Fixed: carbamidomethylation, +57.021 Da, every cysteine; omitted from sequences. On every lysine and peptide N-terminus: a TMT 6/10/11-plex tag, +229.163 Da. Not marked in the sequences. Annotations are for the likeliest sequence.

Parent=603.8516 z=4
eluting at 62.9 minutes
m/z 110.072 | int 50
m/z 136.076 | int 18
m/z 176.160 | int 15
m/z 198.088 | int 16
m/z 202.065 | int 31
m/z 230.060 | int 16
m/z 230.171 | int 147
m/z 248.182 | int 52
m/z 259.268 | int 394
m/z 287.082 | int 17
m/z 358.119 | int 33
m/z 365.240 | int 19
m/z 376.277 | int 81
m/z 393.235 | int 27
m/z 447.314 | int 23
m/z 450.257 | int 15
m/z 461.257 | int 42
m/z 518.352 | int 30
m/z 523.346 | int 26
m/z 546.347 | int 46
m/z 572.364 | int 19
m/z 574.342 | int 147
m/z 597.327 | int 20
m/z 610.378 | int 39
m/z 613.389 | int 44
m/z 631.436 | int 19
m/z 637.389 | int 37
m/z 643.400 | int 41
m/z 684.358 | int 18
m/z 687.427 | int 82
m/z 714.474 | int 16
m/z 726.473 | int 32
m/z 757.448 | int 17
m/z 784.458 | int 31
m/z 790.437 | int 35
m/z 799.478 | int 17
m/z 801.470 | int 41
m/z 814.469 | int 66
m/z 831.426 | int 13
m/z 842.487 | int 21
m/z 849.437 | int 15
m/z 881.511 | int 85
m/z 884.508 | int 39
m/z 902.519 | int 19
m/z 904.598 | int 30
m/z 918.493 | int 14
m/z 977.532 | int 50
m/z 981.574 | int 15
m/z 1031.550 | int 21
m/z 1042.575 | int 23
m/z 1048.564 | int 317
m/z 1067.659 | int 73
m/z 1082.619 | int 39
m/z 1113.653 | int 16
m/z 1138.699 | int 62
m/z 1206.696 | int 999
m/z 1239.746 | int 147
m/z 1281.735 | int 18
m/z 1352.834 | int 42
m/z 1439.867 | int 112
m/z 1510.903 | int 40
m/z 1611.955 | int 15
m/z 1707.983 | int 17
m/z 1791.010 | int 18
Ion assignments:
m/z 230.171: whole tag
m/z 574.342: b4
m/z 1239.746: y7
m/z 1439.867: y9
m/z 687.427: b5
m/z 376.277: y1
m/z 1067.659: y5
m/z 1138.699: y6
m/z 546.347: a4
m/z 461.257: b3
m/z 1352.834: y8
m/z 801.470: b6
m/z 1510.903: y10
m/z 884.508: b7-18
m/z 904.598: y4
m/z 1042.575: b9-18
m/z 902.519: b7
m/z 136.076: imm. Y
m/z 1707.983: y12-18
m/z 1611.955: y11
First choice: GSSIINTASITAYKGNK
Conf.: 90%
Other candidates: n/a
Modifications: only the fixed ones
Calculated mass: 2411.3993 Da
Precursor mass error: -9.1 ppm
Backbone bonds with an ion: 12 of 16
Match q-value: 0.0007
Species: Bacillus subtilis
Residues the ladder does not order: G1-S3, K14-N16

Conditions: The sample analysed here came from Bacillus subtilis PY79. The sample: strain: PY79; material: mature spores; extract: high pH reversed-phase peptide fraction; fraction: 7. Protease: trypsin. The measurements were made on Orbitrap Fusion.